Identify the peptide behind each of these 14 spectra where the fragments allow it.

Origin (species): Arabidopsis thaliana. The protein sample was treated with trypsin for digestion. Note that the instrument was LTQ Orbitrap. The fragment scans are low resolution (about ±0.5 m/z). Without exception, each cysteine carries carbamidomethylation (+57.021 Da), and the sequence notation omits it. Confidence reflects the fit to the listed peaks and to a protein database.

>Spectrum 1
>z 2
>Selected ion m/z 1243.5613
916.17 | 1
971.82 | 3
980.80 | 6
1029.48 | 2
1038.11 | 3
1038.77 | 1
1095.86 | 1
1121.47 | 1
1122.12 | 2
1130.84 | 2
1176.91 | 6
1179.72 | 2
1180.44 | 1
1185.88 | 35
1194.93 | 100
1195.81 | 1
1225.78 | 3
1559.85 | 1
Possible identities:
* [+42.0106]-S[+79.9663]SDDERDEKELSLTSPEVVTK, 0.50
* [+42.0106]-SS[+79.9663]DDERDEKELSLTSPEVVTK, 0.35
* other, 0.15
The fragments leave the site open.
Identified fragments (top candidate):
- y17²⁺, 980.80
- parent-H3PO4²⁺, 1194.93

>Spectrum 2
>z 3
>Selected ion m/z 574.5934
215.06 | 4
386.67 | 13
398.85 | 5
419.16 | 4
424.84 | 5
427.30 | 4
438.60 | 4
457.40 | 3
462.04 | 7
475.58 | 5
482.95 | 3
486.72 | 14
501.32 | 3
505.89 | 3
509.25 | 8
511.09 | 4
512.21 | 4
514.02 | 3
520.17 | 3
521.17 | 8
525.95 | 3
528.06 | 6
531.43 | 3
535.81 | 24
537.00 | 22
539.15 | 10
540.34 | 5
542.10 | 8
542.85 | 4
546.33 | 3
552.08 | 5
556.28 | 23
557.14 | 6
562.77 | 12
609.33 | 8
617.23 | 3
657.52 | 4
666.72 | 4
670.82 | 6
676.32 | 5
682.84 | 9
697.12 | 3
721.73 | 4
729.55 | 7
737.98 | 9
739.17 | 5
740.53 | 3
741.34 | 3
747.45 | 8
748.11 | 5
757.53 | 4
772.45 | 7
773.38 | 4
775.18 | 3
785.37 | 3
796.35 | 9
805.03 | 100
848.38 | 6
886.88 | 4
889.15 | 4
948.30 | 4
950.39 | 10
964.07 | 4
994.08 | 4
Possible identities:
* [+42.0106]-ADES[+79.9663]PKSIYDFTVK, 0.90
* [+42.0106]-ADESPKS[+79.9663]IYDFTVK, 0.05
The fragments leave the site open.
Calculated monoisotopic mass: 1720.7597 Da
Residues whose order the peaks leave open: S4-K6, S7-I8, D10-K14
Identified fragments (top candidate):
- y6²⁺, 386.67
- y8²⁺, 486.72
- y5, 609.33
- y11²⁺, 682.84
- y12²⁺, 747.45
- y6, 772.45
- y6 isotope, 773.38
- y13-NH3²⁺ or y13-H2O²⁺, 796.35
- y13²⁺, 805.03
- b8, 950.39

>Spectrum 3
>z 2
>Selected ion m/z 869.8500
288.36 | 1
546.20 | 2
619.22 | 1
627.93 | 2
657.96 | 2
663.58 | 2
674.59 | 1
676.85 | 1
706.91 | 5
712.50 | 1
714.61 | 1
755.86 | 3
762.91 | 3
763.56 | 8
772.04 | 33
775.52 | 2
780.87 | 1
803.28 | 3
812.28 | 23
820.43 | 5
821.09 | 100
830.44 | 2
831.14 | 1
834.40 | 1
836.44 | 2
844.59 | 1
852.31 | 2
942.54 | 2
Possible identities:
* DLSAS[+79.9663]QDS[+79.9663]TKEELR, 0.90
* DLSAS[+79.9663]QDST[+79.9663]KEELR, 0.10
The fragments leave the site open.
Calculated monoisotopic mass: 1737.6860 Da
Residues whose order the peaks leave open: S3-R14
Identified fragments (top candidate):
- y11-H3PO4²⁺, 663.58
- y12-H3PO4²⁺, 706.91
- y12²⁺, 755.86
- y13-H3PO4²⁺, 763.56
- y13²⁺, 812.28
- parent-H3PO4²⁺, 821.09
- y7-H3PO4, 844.59

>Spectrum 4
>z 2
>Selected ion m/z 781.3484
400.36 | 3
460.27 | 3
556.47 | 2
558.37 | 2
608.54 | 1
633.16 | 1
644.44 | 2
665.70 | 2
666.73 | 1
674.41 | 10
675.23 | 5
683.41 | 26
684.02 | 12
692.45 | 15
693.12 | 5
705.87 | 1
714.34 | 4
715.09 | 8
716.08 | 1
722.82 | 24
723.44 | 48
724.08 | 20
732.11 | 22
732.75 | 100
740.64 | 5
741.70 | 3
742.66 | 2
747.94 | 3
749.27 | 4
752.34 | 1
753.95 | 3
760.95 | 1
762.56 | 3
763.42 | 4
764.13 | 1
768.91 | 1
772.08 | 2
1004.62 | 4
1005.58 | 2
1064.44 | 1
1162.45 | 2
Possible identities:
* SFRS[+79.9663]PSPS[+79.9663]GVPKR, 0.40
* SFRS[+79.9663]PS[+79.9663]PSGVPKR, 0.20
* S[+79.9663]FRSPS[+79.9663]PSGVPKR, 0.15
* S[+79.9663]FRSPSPS[+79.9663]GVPKR, 0.15
The fragments leave the site open.
Identified fragments (top candidate):
- y3, 400.36
- b4-H3PO4, 460.27
- y5, 556.47
- b4, 558.37
- b6-H3PO4, 644.44
- a6, 714.34
- y6, 723.44
- parent-H3PO4²⁺, 732.75
- y9, 1004.62
- y9 isotope, 1005.58
- b10-H3PO4, 1064.44
- b10, 1162.45

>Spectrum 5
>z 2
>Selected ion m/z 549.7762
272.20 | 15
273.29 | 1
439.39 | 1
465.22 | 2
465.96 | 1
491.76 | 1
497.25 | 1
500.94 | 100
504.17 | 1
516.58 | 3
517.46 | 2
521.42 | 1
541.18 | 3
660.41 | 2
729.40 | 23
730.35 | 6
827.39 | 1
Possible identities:
* VLQRYS[+79.9663]PR, 0.85
* other, 0.15
Calculated monoisotopic mass: 1097.5383 Da
Residues whose order the peaks leave open: V1-S6, P7-R8
Identified fragments:
- y2, 272.20
- parent-H3PO4²⁺, 500.94
- b6-H3PO4, 729.40
- b6-H3PO4 isotope, 730.35
- b6, 827.39

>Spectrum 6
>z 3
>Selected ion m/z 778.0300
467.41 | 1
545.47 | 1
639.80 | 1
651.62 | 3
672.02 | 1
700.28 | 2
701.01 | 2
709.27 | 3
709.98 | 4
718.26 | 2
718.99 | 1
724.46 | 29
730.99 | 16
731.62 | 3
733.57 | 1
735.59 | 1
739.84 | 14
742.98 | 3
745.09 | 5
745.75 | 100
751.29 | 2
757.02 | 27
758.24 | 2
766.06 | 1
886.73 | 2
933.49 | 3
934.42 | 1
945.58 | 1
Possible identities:
* [+42.0106]-M[+15.9949]ELESTS[+79.9663]NGRRPPPPAEIGR, 0.45
* [+42.0106]-M[+15.9949]ELES[+79.9663]TSNGRRPPPPAEIGR, 0.30
* [+42.0106]-M[+15.9949]ELEST[+79.9663]SNGRRPPPPAEIGR, 0.10
The fragments leave the site open.
Identified fragments (top candidate):
- b11-H3PO4²⁺, 651.62
- b12-H2O²⁺ or y7, 739.84
- parent-H3PO4³⁺, 745.75
- y9, 933.49
- y9 isotope, 934.42

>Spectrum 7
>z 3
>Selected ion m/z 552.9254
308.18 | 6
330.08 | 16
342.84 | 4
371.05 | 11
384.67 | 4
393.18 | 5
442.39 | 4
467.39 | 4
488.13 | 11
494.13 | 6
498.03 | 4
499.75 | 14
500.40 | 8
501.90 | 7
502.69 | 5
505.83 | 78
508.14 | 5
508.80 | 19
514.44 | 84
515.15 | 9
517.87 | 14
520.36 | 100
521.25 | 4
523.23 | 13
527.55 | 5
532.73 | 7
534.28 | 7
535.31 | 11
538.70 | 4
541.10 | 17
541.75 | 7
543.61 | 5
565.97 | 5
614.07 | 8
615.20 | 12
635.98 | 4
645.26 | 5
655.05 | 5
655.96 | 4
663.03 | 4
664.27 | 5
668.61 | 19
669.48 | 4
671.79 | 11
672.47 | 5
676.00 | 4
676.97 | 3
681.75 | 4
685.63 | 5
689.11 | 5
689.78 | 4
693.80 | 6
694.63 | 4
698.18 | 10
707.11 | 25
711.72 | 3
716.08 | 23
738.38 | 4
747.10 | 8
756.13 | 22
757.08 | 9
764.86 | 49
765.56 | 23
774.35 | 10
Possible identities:
* KWNSEETS[+79.9663]PKATAK, 0.90
* KWNSEET[+79.9663]SPKATAK, 0.05
The fragments leave the site open.
Calculated monoisotopic mass: 1655.7556 Da
Residues whose order the peaks leave open: N3-E5, T7-S8, P9-K14
Identified fragments (top candidate):
- a4, 488.13
- parent-H3PO4³⁺, 520.36
- y6, 615.20
- b5, 645.26
- y12²⁺, 671.79
- y13²⁺, 764.86
- b6, 774.35

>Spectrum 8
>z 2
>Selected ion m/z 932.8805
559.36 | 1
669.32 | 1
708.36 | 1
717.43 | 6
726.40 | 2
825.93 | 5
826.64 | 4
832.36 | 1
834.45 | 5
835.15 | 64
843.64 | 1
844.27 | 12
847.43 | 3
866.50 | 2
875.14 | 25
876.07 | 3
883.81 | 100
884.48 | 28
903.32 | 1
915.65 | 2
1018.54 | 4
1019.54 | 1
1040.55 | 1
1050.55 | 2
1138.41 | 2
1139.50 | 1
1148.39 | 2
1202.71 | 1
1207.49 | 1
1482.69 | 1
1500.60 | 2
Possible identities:
* RKS[+79.9663]LS[+79.9663]DGEDNVNNTR, 0.90
Calculated monoisotopic mass: 1863.7514 Da
Residues whose order the peaks leave open: R1-D6, G7-D9, N10-R15
Identified fragments:
- y6, 717.43
- b6, 847.43
- parent-H3PO4²⁺, 883.81
- y9, 1018.54
- y9 isotope, 1019.54
- b9-H3PO4, 1050.55
- b9, 1148.39
- y13-H3PO4, 1482.69

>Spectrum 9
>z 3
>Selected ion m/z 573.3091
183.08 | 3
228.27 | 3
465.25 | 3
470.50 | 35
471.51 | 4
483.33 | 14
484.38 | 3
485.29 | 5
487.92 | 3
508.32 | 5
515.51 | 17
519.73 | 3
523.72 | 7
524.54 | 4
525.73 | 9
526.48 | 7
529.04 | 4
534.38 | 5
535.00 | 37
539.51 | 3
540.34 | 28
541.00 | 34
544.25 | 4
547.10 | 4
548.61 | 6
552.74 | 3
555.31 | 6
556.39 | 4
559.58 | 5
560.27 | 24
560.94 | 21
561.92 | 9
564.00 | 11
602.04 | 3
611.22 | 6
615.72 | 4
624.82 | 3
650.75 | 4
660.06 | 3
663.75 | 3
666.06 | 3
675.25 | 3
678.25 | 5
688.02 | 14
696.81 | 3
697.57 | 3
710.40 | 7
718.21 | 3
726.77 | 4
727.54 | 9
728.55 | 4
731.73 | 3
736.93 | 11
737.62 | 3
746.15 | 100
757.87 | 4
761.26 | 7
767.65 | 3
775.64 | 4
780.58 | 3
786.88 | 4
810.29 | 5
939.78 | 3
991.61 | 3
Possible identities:
* VKATTPT[+79.9663]PDKEPLLK, 0.70
* VKATT[+79.9663]PTPDKEPLLK, 0.30
The fragments leave the site open.
Identified fragments (top candidate):
- b2, 228.27
- y8²⁺ or y4, 470.50
- b5-H2O, 483.33
- b5-H2O isotope, 484.38
- y14³⁺, 540.34
- parent-H3PO4³⁺, 541.00
- b10²⁺ or y10-H3PO4²⁺, 560.27
- y9²⁺, 560.94
- y11²⁺, 660.06
- y6, 727.54
- y6 isotope, 728.55
- y13-H2O²⁺, 736.93
- y13²⁺, 746.15

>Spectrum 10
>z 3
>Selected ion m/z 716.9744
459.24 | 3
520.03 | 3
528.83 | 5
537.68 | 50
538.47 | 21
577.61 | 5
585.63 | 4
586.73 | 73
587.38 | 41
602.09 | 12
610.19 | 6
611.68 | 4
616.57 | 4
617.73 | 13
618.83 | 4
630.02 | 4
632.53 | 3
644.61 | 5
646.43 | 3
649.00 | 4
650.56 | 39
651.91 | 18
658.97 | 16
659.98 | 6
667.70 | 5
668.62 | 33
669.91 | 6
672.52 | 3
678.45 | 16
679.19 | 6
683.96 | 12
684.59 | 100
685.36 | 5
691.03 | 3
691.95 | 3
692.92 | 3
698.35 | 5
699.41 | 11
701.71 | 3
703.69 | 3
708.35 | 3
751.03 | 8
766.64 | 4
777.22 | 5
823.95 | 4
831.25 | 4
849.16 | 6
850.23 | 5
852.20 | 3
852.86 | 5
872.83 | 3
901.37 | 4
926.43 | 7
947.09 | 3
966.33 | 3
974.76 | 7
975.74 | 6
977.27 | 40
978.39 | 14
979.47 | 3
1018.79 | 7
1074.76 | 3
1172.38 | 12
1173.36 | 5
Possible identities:
* LSFGDESLKPPPSPGS[+79.9663]MS[+79.9663]R, 0.60
* LSFGDESLKPPPS[+79.9663]PGSMS[+79.9663]R, 0.20
* LSFGDESLKPPPS[+79.9663]PGS[+79.9663]MSR, 0.20
The fragments leave the site open.
Identified fragments (top candidate):
- b5, 520.03
- b10²⁺, 537.68
- y10²⁺ or b11²⁺, 586.73
- y11-H3PO4²⁺, 602.09
- y17-H3PO4³⁺, 617.73
- y11²⁺ or y17³⁺, 650.56
- b13²⁺, 678.45
- parent-H3PO4³⁺, 684.59
- y13²⁺, 751.03
- b8-H2O, 831.25
- b8, 849.16
- y15²⁺, 872.83
- y16²⁺, 901.37
- y17²⁺, 974.76
- b9, 977.27
- y10, 1172.38
- y10 isotope, 1173.36

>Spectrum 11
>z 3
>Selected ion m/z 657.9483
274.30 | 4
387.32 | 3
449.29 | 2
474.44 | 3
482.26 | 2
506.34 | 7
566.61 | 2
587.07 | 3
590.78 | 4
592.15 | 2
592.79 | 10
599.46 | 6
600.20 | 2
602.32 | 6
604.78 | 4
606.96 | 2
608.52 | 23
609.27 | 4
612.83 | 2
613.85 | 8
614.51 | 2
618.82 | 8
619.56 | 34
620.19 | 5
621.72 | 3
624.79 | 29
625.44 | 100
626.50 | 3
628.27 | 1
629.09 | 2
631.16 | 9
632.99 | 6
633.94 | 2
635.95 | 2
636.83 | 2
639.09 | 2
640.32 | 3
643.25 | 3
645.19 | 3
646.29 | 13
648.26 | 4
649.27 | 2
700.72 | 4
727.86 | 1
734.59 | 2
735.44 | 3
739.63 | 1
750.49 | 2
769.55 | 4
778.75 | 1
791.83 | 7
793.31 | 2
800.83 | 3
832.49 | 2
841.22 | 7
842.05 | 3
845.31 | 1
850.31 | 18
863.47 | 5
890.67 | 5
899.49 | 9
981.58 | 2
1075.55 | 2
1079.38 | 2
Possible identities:
* HLEAS[+79.9663]QSQNQS[+79.9663]QSIVR, 0.55
* HLEASQS[+79.9663]QNQS[+79.9663]QSIVR, 0.40
The fragments leave the site open.
Identified fragments (top candidate):
- y2, 274.30
- y3, 387.32
- y4, 474.44
- y8²⁺, 506.34
- y10²⁺, 613.85
- parent-H3PO4³⁺, 625.44
- b6-H3PO4, 648.26
- b6-H3PO4 isotope, 649.27
- b12-H3PO4²⁺, 700.72
- b7-H3PO4, 735.44
- y6, 769.55
- b14-H3PO4²⁺, 800.83
- b14²⁺ or b15-H3PO4²⁺, 850.31
- b8-H3PO4, 863.47
- b15²⁺, 899.49
- b9, 1075.55

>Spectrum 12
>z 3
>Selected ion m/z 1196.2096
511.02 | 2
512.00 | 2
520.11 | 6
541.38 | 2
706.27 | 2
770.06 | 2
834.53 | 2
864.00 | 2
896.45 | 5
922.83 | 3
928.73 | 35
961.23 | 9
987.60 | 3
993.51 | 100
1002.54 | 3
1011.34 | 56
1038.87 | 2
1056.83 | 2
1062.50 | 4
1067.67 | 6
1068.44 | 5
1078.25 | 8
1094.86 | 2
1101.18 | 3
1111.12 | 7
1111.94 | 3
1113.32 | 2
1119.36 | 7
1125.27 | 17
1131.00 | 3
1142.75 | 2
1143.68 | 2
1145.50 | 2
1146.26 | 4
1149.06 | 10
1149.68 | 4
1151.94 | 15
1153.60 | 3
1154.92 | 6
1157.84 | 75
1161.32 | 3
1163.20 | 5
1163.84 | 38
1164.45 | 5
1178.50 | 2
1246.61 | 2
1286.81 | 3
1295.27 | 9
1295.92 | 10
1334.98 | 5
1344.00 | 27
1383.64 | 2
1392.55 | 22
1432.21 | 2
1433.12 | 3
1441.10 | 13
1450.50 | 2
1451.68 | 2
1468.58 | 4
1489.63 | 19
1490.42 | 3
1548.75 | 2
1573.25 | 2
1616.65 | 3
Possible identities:
* S[+79.9663]TSSS[+79.9663]PPPPPPSSSLPQQEQEQDQQQLPLRR, 0.35
* STS[+79.9663]SS[+79.9663]PPPPPPSSSLPQQEQEQDQQQLPLRR, 0.20
* ST[+79.9663]SSS[+79.9663]PPPPPPSSSLPQQEQEQDQQQLPLRR, 0.10
* STSS[+79.9663]S[+79.9663]PPPPPPSSSLPQQEQEQDQQQLPLRR, 0.10
* other, 0.25
The fragments leave the site open.
Identified fragments (top candidate):
- y4, 541.38
- y13²⁺, 834.53
- y24³⁺, 928.73
- y25³⁺, 961.23
- y26³⁺, 993.51
- y16²⁺, 1011.34
- y17²⁺, 1067.67
- y18²⁺, 1111.12
- parent-H3PO4³⁺, 1163.84
- y21²⁺, 1246.61
- y22²⁺, 1295.27
- y23²⁺, 1344.00
- y24²⁺, 1392.55
- y25²⁺, 1441.10
- b15-H3PO4, 1468.58
- y26²⁺, 1489.63

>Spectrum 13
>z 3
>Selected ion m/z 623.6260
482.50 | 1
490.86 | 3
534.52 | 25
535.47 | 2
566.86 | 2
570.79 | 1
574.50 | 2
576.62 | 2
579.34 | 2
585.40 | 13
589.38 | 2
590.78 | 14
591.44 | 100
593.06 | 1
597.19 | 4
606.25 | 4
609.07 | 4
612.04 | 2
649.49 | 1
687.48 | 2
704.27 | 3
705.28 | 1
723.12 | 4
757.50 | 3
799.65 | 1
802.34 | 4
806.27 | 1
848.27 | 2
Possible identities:
* TRS[+79.9663]FDDSPPAAAELRR, 0.85
* other, 0.15
Calculated monoisotopic mass: 1867.8578 Da
Residues whose order the peaks leave open: T1-S3, F4-D6, P8-R16
Identified fragments:
- y9²⁺, 490.86
- y10²⁺, 534.52
- parent-H3PO4³⁺, 591.44
- y13²⁺, 723.12
- y14-H3PO4²⁺, 757.50
- b6, 802.34

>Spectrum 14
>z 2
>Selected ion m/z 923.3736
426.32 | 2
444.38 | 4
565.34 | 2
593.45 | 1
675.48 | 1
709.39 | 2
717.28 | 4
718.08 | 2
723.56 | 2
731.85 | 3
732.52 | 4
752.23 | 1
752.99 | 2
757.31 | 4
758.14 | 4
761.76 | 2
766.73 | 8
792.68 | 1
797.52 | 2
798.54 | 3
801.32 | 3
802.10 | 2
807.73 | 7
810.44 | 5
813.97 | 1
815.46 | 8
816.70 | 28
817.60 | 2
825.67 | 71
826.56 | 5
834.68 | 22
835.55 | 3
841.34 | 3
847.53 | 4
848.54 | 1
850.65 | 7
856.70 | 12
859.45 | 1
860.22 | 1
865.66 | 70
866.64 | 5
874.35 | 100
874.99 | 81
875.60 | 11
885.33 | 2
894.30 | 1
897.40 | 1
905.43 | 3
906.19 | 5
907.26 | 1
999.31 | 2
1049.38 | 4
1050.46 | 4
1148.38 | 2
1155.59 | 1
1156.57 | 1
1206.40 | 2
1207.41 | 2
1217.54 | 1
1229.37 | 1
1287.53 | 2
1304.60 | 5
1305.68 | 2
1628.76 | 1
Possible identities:
* SES[+79.9663]LGHRSDVSS[+79.9663]PEAK, 0.75
* SES[+79.9663]LGHRSDVS[+79.9663]SPEAK, 0.15
* S[+79.9663]ESLGHRSDVSS[+79.9663]PEAK, 0.05
The fragments leave the site open.
Identified fragments (top candidate):
- y4, 444.38
- b6-H3PO4, 593.45
- y13²⁺, 731.85
- y14-H3PO4²⁺, 766.73
- y7, 797.52
- y14²⁺, 815.46
- b7, 847.53
- b7 isotope, 848.54
- parent-H3PO4²⁺, 874.35
- b9, 1049.38
- b10, 1148.38
- b12-H3PO4, 1304.60
- b12-H3PO4 isotope, 1305.68